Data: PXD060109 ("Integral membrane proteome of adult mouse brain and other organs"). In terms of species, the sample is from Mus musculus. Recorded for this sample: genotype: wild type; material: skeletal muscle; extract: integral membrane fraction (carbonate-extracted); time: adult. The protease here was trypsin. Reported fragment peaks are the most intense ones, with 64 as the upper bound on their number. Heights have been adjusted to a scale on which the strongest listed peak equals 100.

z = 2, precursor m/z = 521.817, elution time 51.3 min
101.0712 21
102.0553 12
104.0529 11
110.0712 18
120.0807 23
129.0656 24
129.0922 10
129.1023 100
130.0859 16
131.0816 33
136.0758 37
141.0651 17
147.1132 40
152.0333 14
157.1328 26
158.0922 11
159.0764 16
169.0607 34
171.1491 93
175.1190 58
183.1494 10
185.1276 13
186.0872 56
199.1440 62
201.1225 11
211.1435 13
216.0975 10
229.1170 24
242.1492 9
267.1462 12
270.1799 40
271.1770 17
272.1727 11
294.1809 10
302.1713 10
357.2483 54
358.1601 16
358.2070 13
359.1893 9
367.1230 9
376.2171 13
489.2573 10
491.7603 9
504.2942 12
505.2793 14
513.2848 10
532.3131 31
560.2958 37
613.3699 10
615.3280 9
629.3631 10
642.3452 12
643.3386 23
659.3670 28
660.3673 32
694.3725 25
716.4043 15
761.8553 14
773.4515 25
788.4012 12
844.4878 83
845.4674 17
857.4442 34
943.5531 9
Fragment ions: immonium Q at 101.0712, y1-H2O at 129.1023, y1-NH3 at 130.0859, y1 at 147.1132, a2 at 171.1491, b2 at 199.1440, b3 at 270.1799, y3-H2O at 358.2070, y3-NH3 at 359.1893, y3 at 376.2171, y5 at 532.3131, y6-H2O at 642.3452, y6-NH3 at 643.3386, y6 at 660.3673, y7 at 773.4515, y8 at 844.4878, y9 at 943.5531
Matches:
* VVAIQGVQTK (confidence 0.99)
Mods: none
Cleavages seen: 7 of 9
Protein: Fibroblast growth factor 13 (Fgf13, P70377)
Location: 111-120
Species: Mus musculus
Observed mass: 1041.619 Da
Stretches of unproven order: G6-V7, Q8-T9